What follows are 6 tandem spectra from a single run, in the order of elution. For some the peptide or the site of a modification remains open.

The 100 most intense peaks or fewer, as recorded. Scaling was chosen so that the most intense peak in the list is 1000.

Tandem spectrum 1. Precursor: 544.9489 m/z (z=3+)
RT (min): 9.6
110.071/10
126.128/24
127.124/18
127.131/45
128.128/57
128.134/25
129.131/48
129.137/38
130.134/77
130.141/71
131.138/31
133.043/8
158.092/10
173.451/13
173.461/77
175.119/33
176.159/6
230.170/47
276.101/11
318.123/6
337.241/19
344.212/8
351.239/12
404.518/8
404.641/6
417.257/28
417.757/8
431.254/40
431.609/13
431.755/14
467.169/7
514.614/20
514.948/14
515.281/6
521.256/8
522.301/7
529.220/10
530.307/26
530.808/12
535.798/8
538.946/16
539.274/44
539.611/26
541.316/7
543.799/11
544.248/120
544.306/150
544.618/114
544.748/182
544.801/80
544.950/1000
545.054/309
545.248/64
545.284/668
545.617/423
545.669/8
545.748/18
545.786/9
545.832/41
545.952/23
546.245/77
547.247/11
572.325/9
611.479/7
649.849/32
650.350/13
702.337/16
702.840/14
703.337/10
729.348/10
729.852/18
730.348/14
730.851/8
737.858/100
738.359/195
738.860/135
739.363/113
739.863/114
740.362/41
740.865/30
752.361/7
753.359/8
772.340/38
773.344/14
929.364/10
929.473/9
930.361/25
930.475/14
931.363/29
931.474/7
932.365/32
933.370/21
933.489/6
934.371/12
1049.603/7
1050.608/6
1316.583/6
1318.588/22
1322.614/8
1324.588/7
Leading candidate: (tmt)-NK(tmt)C(cam)PEPNC(cam)R
Reliability: 45%
Other candidates: anything else (55%)
Neutral mass: 1631.825 Da
Ion assignments: 126.13 (reporter) | 127.12 (reporter) | 127.13 (reporter) | 128.13 (reporter) | 128.13 (reporter) | 129.13 (reporter) | 129.14 (reporter) | 130.13 (reporter) | 130.14 (reporter) | 131.14 (reporter) | 133.04 (imm. C(cam)) | 158.09 (y(1)-NH3) | 175.12 (y(1)) | 230.17 (tag ion) | 318.12 (y(2)-NH3) | 344.21 (b(1)) | 351.24 (b(2)++) | 431.25 (b(3)++) | 431.76 (b(3)++ isotope) | 529.22 (y(4)-NH3) | 538.95 (prec-H2O+++) | 539.27 (prec-NH3+++) | 539.61 (prec-NH3+++ isotope) | 544.95 (prec+++) | 545.28 (prec+++ isotope) | 545.62 (prec+++ 2nd isotope) | 649.85 (b(7)++) | 650.35 (b(7)++ isotope) | 772.34 (y(6)) | 773.34 (y(6) isotope) | 932.37 (y(7)) | 933.37 (y(7) isotope) | 934.37 (y(7) 2nd isotope)

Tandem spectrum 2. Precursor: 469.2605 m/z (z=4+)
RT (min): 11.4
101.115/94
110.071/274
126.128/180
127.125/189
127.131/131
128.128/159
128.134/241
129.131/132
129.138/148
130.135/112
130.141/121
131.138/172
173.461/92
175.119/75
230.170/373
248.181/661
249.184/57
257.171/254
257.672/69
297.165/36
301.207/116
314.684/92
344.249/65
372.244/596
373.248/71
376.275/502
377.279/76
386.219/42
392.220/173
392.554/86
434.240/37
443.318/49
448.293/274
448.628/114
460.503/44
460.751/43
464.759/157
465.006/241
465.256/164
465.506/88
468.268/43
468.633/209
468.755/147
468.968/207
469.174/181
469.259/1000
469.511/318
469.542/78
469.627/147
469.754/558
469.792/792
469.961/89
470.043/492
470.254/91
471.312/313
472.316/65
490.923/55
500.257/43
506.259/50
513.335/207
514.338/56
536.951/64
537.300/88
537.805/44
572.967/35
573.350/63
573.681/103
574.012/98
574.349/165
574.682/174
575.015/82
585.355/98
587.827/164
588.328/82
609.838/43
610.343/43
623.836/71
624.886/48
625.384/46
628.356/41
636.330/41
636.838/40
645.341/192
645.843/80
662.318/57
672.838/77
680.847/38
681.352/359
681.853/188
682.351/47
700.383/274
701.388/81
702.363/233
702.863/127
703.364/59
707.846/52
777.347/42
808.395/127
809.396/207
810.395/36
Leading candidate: none found
Neutral mass: 1873.013 Da

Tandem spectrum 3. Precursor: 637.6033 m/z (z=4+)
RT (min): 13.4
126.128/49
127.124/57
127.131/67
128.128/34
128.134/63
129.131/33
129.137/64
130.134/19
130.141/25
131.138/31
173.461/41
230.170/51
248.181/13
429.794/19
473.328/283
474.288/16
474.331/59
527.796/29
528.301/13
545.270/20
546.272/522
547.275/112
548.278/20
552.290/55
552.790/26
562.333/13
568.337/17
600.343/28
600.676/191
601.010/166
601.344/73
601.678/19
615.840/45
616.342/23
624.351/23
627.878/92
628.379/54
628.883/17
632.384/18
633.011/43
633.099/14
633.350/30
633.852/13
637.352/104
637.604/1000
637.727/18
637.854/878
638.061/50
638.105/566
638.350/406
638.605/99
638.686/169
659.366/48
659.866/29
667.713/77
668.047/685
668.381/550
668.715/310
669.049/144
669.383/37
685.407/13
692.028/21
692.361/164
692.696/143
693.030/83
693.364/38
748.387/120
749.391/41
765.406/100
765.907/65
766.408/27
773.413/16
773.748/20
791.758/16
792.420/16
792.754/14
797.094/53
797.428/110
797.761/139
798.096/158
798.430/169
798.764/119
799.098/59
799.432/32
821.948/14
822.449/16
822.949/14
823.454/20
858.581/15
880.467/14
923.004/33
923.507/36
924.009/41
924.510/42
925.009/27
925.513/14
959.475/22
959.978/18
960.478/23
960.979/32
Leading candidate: unknown
Neutral mass: 2546.384 Da

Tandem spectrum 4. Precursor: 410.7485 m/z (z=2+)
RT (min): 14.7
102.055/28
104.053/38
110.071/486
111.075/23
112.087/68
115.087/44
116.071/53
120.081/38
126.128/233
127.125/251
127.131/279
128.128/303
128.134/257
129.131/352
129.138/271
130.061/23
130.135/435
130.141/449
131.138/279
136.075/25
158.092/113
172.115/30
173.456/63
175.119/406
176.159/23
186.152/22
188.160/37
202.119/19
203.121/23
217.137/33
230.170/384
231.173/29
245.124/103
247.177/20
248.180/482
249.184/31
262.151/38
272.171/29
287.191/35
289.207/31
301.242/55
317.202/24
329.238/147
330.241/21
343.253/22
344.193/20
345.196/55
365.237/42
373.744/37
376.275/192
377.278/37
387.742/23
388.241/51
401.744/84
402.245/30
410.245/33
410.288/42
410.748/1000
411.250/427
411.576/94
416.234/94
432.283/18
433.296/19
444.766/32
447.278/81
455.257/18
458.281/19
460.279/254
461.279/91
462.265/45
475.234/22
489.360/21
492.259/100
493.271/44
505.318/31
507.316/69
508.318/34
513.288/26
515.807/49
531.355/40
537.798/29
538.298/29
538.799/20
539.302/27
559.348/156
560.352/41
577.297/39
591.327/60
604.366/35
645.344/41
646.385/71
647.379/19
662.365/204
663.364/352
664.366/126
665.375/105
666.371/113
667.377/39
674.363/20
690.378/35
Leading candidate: unidentified
Neutral mass: 819.482 Da

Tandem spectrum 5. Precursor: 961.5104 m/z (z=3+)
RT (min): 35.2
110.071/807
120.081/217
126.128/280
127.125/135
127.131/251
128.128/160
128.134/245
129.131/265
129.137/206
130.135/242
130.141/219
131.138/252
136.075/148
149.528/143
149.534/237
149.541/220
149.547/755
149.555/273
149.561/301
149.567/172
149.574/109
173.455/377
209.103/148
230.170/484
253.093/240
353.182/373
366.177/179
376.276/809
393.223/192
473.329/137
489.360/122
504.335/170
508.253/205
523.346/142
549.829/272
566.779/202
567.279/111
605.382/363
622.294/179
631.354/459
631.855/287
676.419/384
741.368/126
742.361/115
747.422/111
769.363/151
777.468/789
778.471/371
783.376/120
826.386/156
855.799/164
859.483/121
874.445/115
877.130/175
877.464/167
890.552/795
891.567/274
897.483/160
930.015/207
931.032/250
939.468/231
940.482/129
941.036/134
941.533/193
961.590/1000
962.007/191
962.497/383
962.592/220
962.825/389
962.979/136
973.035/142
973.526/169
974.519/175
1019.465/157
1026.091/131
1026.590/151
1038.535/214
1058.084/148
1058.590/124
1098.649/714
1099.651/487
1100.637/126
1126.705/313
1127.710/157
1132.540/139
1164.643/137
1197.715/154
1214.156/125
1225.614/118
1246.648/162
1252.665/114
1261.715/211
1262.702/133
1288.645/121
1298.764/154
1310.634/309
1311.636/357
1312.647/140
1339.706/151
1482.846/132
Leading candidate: unknown
Neutral mass: 2881.509 Da

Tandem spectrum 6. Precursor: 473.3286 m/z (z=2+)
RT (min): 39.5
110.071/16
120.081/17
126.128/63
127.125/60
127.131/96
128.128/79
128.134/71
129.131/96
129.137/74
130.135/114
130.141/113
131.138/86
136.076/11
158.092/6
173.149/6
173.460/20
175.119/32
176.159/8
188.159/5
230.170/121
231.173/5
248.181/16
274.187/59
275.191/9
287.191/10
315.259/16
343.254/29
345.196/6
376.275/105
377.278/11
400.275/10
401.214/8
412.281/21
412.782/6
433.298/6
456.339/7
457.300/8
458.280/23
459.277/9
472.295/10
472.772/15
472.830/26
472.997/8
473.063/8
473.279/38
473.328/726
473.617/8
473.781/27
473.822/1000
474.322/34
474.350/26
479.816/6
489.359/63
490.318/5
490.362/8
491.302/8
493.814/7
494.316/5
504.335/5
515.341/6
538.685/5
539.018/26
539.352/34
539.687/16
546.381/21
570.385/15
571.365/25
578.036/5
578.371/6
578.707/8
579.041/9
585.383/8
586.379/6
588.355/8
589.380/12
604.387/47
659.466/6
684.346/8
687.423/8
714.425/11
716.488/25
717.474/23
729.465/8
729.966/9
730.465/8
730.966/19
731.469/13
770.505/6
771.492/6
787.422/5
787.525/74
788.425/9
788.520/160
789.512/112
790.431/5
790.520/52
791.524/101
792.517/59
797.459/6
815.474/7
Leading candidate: not identified
Neutral mass: 944.643 Da

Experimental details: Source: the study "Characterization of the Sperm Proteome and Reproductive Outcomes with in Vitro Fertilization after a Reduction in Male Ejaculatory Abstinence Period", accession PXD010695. The sample was prepared from Homo sapiens. Experimental condition: material: sperm from semen; clinical group: normal. The peptides result from digestion with trypsin. The peptide ions were fragmented by HCD; the mass spectrometer was Orbitrap Fusion.